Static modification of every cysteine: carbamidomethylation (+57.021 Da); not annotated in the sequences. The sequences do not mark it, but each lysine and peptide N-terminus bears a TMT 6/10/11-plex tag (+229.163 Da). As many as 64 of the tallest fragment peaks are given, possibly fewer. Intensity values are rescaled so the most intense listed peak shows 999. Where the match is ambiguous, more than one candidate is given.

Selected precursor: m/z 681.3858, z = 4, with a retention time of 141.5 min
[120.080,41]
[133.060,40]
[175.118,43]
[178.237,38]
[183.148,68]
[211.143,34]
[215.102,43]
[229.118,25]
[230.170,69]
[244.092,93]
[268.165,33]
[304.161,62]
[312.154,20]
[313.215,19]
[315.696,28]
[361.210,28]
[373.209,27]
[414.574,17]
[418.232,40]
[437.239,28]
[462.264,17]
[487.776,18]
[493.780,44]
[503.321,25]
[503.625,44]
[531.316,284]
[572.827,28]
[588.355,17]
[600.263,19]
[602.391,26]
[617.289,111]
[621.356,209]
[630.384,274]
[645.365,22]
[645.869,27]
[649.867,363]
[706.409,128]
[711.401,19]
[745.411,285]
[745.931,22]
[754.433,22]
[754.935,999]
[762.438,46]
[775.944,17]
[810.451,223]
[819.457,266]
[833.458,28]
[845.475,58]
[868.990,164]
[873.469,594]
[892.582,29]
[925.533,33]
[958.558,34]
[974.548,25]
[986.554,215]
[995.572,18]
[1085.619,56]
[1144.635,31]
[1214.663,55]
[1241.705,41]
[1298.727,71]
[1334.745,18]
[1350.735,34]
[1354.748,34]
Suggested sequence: MGLVDQLVEPLGPGLKPSEER (prob. 0.99)
Elemental formula: C115[13C]8H206N28[15N]2O36S; Monoisotopic mass: 2721.5141 Da; Error: +0.0 ppm; Explained intensity: 89%; Source protein: enoyl-CoA hydratase (HADHA, A0ABI7XMS2); Residues: 215-235; Taxon: Felis catus; Observed mass: 2721.514 Da
What each peak is: y12^2 at 754.94, b6 at 873.47, y10^2 at 649.87, b5 at 745.41, b3 at 531.32, b4 at 630.38, y13^2 at 819.46, y13-H2O^2 at 810.45, b7 at 986.55, y9^2 at 621.36, y14^2 at 868.99, y11^2 at 706.41, y5 at 617.29, internal DQ at 244.09, y10 at 1298.73, intact tag at 230.17, internal PL-CO at 183.15, y2 at 304.16, a6 at 845.48, b8 at 1085.62, b9 at 1214.66, y12^3 at 503.63, y1 at 175.12, internal VD at 215.10, y9 at 1241.71, b2 at 418.23, a7 at 958.56, internal PL at 211.14, internal PLG at 268.17, y15^2 at 925.53, y8^2 at 572.83, b1 at 361.21, a4 at 602.39, internal VE at 229.12, y6 at 974.55, a3 at 503.32, y12-H2O^2 at 745.93, y5-NH3 at 600.26, y6^2 at 487.78, y9^3 at 414.57

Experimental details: The sample was taken from Felis catus. The sample: material: kidney medulla. The digestion used trypsin. Spectra were acquired on Orbitrap Fusion Lumos.